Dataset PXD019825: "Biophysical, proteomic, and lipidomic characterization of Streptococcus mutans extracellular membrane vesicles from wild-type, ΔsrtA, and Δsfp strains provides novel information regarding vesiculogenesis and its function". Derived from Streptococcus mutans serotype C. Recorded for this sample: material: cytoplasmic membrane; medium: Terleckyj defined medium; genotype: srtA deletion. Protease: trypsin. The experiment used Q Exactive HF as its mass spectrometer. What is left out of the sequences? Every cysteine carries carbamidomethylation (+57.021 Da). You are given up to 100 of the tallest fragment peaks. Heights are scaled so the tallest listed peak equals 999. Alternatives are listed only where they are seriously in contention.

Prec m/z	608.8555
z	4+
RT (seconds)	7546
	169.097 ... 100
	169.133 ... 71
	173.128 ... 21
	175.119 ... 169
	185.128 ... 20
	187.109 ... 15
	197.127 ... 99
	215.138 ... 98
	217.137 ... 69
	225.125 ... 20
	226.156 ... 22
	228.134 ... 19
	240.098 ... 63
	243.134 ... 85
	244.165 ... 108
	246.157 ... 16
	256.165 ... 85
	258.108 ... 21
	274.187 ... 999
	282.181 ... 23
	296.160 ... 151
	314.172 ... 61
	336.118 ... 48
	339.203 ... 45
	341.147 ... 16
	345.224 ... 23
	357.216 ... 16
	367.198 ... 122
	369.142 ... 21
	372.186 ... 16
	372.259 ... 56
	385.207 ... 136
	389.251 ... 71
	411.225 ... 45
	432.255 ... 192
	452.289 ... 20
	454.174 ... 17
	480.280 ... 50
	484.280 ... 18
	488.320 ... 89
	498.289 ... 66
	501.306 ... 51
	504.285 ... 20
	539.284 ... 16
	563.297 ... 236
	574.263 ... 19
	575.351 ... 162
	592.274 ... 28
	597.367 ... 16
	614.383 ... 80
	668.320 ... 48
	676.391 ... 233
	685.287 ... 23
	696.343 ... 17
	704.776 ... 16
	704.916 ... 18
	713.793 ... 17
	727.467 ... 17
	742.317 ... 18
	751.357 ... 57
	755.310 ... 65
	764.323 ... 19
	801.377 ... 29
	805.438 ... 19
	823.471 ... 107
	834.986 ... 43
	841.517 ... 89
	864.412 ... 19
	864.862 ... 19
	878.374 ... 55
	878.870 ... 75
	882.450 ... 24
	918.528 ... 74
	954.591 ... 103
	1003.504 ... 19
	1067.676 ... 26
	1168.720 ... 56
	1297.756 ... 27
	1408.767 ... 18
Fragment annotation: 244.165: y2+ +PK, 372.259: y3+ +K, 501.306: y4+ +E, 614.383: y5+ +L, 727.467: y6+ +L, 841.517: y7+ +N, 954.591: y8+ +L, 1067.676: y9+ +I, 1168.720: y10+ +T, 1297.756: y11+ +E, 918.528: y16++, 243.134: b2+ +EI, 314.172: b3+ +A, 385.207: b4+ +A, 498.289: b5+ +I, 597.367: b6+ +V, 226.156: y2-H2O+, 484.280: y4-NH3+, 704.916: y12-NH3++, 225.125: b2-H2O+, 296.160: b3-H2O+, 367.198: b4-H2O+, 480.280: b5-H2O+, 676.391: b7-H2O+, 215.138: a2+, 256.165: int IAA, 282.181: int PAL, 411.225: int PALE, 539.284: int PALEQ, 668.320: int PALEQE
Candidate: EIAAIVPALEQETILNLLEKPK
Conf.: 99%
Mods: none; Calculated mass: 2431.3938 Da; Error: -0.4 ppm; Share of listed intensity explained: 37%; Protein: Arginine--tRNA ligase (argS, Q8DRW2); Protein's organism: Streptococcus mutans; Measured neutral mass: 2431.393 Da; Residues whose order the peaks leave open: E1-I2, P7-Q11, P21-K22